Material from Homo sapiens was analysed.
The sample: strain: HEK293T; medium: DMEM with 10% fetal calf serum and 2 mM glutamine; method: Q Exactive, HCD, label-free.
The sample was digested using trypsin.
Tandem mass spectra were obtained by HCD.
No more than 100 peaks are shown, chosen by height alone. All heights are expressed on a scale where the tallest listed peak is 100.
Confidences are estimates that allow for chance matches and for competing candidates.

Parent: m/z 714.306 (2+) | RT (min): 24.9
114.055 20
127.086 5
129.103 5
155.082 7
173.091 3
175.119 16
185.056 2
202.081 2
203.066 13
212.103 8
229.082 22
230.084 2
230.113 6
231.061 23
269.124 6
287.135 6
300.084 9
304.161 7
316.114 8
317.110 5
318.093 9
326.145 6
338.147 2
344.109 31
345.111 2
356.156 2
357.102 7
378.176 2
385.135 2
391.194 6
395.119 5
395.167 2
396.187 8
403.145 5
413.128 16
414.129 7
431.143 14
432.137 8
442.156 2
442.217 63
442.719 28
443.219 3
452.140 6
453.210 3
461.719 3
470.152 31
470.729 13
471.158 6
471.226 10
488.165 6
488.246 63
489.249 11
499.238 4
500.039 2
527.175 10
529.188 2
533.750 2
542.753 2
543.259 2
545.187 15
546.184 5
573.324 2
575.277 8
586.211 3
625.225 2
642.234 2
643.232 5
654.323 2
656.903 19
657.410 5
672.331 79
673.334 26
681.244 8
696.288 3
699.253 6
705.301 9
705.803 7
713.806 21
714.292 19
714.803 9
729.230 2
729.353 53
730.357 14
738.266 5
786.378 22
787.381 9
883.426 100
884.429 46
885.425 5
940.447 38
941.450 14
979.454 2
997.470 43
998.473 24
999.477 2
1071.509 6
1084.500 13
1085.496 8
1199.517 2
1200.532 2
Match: (carb)-ANDSGGPGGPSPSER - highly likely
Modifications: carbamylation on the N-terminus
Chemical formula: C55H86N20O25
Calculated mass: 1426.6073 Da
From protein: Egl nine homolog 1 (EGLN1, Q9GZT9)
Position in protein: 2-16
Precursor neutral mass: 1426.597 Da
Fragment ions: 127.086 = internal GP-CO | 155.082 = internal GP | 175.119 = y1+ | 185.056 = internal DS-H2O | 202.081 = internal SGG | 203.066 = internal DS | 212.103 = internal GGP | 269.124 = internal GGPG | 287.135 = y2-NH3+ | 304.161 = y2+ | 317.110 = internal NDS | 391.194 = y3+ | 396.187 = internal PGGPS | 442.217 = y9++ | 442.719 = y9++ iso1 | 443.219 = y9++ iso2 | 461.719 = y10-H2O++ | 470.729 = y10++ | 471.226 = y10++ iso1 | 488.246 = y4+ | 489.249 = y4+ iso1 | 499.238 = y11++ | 533.750 = y12-H2O++ | 542.753 = y12++ | 543.259 = y12++ iso1 | 575.277 = y5+ | 625.225 = b7-NH3+ | 654.323 = y6-H2O+ | 672.331 = y6+ | 673.334 = y6+ iso1 | 705.301 = precursor-H2O++ | 705.803 = precursor-H2O++ iso1 | 729.353 = y7+ | 730.357 = y7+ iso1 | 786.378 = y8+ | 787.381 = y8+ iso1 | 883.426 = y9+ | 884.429 = y9+ iso1 | 885.425 = y9+ iso2 | 940.447 = y10+ | 941.450 = y10+ iso1 | 979.454 = y11-H2O+ | 997.470 = y11+ | 998.473 = y11+ iso1 | 999.477 = y11+ iso2 | 1084.500 = y12+ | 1085.496 = y12+ iso1 | 1199.517 = y13+